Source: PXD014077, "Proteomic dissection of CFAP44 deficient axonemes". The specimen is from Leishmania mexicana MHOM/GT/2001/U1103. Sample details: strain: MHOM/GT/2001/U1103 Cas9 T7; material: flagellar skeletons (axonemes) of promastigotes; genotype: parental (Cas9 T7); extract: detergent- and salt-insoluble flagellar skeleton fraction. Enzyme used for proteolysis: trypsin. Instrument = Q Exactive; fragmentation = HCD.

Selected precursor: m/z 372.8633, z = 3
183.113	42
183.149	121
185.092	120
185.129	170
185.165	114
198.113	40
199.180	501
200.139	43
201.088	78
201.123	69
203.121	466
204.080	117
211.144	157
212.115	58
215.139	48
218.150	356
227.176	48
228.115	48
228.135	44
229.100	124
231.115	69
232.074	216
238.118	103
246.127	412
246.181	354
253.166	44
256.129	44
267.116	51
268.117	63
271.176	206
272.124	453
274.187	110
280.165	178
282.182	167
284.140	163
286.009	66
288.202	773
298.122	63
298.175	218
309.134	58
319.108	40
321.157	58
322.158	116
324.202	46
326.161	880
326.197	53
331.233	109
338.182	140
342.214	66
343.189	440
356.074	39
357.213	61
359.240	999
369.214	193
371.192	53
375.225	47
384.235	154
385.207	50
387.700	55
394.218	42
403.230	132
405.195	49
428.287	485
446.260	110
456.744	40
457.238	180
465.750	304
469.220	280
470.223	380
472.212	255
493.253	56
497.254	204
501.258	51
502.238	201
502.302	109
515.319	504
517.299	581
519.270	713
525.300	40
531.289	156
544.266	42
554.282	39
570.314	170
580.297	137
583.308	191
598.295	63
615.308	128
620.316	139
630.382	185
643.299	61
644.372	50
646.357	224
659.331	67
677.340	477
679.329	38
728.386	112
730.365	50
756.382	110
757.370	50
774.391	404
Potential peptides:
1. WRPGTC(+57.02)AIR (99%)
Modifications: carbamidomethylation on C6
Molecular formula: C48H77N17O12S
Error: +2.0 ppm
Backbone bonds with an ion: 7 of 8
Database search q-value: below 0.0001
Observed mass: 1115.568 Da
Order not shown by the fragments: I8-R9
Marked peaks: [(288.202, "y_2"), (359.240, "y_3"), (519.270, "y_4"), (620.316, "y_5"), (677.340, "y_6"), (774.391, "y_7"), (387.700, "y_7(2+)"), (465.750, "y_8(2+)"), (343.189, "b_2"), (271.176, "y_2-NH3"), (342.214, "y_3-NH3"), (501.258, "y_4-H2O"), (502.238, "y_4-NH3"), (659.331, "y_6-H2O"), (756.382, "y_7-H2O"), (757.370, "y_7-NH3"), (456.744, "y_8-H2O(2+)"), (457.238, "y_8-NH3(2+)"), (326.161, "b_2-NH3"), (580.297, "b_5-H2O"), (238.118, "int(PGT-H2O)"), (256.129, "int(PGT)"), (319.108, "int(GTC(+57.02))")]